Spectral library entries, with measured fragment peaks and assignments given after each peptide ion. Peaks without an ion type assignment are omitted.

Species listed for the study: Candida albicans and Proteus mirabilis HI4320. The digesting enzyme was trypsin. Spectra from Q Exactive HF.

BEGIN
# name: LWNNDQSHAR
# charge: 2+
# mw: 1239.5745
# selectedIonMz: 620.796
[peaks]
mz:158.094 ab:1409 [y1-NH3]
mz:159.092 ab:7068 [imm(W)]
mz:175.119 ab:9366 [y1]
mz:209.104 ab:2039 [int HA]
mz:246.157 ab:2555 [y2]
mz:272.175 ab:7709 [a2]
mz:300.172 ab:2291 [b2]
mz:301.130 ab:877 [int WN]
mz:366.186 ab:719 [y3-NH3]
mz:383.214 ab:1937 [y3]
mz:470.249 ab:3131 [y4]
mz:555.742 ab:783 [y9-NH3++]
mz:580.295 ab:794 [y5-H2O]
mz:581.281 ab:1599 [y5-NH3]
mz:598.307 ab:6048 [y5]
mz:713.332 ab:2230 [y6]
mz:810.354 ab:883 [y7-NH3]
mz:827.378 ab:4222 [y7]
mz:924.393 ab:3277 [y8-NH3]
mz:941.420 ab:10000 [y8]
mz:1127.490 ab:818 [y9]
END
Estimated confidence: 0.99

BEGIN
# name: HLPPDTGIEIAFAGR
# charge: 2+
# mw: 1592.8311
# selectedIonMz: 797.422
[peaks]
mz:120.081 ab:2131 [imm(F)]
mz:175.119 ab:5327 [y1]
mz:223.155 ab:10000 [a2]
mz:251.150 ab:7290 [b2]
mz:521.281 ab:2322 [y5]
mz:634.366 ab:2321 [y6]
mz:672.356 ab:1340 [y13++]
mz:933.517 ab:1609 [y9]
mz:1034.564 ab:3535 [y10]
mz:1149.583 ab:1829 [y11]
mz:1246.630 ab:2578 [y12]
mz:1343.696 ab:7310 [y13]
END
Estimated confidence: 0.99